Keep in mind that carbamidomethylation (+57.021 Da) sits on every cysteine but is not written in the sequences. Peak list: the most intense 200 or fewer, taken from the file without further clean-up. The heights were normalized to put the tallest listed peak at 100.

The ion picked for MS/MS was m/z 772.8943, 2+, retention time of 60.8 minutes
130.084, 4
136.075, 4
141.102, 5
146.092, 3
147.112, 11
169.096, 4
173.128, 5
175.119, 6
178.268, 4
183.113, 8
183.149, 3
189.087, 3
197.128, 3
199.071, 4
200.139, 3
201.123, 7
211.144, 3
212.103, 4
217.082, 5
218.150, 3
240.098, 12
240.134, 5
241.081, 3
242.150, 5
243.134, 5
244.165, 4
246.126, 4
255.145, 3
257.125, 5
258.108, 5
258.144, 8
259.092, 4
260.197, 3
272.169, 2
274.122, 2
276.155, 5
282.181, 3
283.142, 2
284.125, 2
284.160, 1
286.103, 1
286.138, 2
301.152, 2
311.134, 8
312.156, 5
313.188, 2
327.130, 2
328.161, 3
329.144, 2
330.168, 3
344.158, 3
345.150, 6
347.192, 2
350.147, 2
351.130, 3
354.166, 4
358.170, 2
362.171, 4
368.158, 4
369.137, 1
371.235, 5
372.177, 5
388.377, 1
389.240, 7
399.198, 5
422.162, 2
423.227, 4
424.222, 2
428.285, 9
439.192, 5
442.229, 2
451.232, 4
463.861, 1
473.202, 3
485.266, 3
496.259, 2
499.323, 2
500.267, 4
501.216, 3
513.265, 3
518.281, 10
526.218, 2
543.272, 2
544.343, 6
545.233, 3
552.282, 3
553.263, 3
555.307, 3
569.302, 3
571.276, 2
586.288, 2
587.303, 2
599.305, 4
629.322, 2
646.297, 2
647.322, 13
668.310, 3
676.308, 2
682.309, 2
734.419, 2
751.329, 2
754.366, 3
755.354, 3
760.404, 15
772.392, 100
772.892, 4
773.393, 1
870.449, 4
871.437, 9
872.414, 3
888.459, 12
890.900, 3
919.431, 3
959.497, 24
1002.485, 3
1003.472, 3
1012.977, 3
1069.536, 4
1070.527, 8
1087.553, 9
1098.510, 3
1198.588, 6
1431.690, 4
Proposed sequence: ISEQQAQLEELEK 0.99
PTMs: none; Elemental formula: C65H109N17O26; Calculated mass: 1543.7730 Da; Error: +0.7 ppm; Matched intensity: 45%; Backbone bonds with an ion: 12 of 12; Source protein: Cilia- and flagella-associated protein 99 (g.21319, A0A1B6G7L6); Protein positions: 338-350; Measured neutral mass: 1543.774 Da
Labelled peaks: y1-NH3 130.084, y1 147.112, a2 173.128, b2-H2O 183.113, internal SE-CO 189.087, internal SE-H2O 199.071, b2 201.123, internal SE 217.082, internal EQ-H2O 240.098, internal EE-H2O 241.081, internal QL 242.150, internal LE 243.134, internal QQ 257.125, internal EQ 258.108, y2-H2O 258.144, internal EE 259.092, y2 276.155, b3-H2O 312.156, internal AQL 313.188, internal QQA 328.161, b3 330.168, internal LEE-H2O 354.166, y3-H2O 371.235, internal LEE 372.177, y3 389.240, internal AQLE 442.229, y4-H2O 500.267, internal EELE 501.216, y4 518.281, b5 586.288, y10-H2O^2+ 599.305, y5-H2O 629.322, y5 647.322, y6 760.404, precursor^2+ 772.892, precursor^2+ isotope 773.393, y7-H2O 870.449, y7-NH3 871.437, y7 888.459, y8 959.497, y9-H2O 1069.536, y9-NH3 1070.527, y9 1087.553, y10-NH3 1198.588, y12 1431.690

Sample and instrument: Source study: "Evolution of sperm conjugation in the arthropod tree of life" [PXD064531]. The sample: organism: Cuerna striata; material: spermatostyles (pooled from several males); extract: SDS-PAGE gel slice, in-gel tryptic digest; fraction: gel slice 3. Digestion: trypsin. Recorded on Orbitrap Fusion Lumos.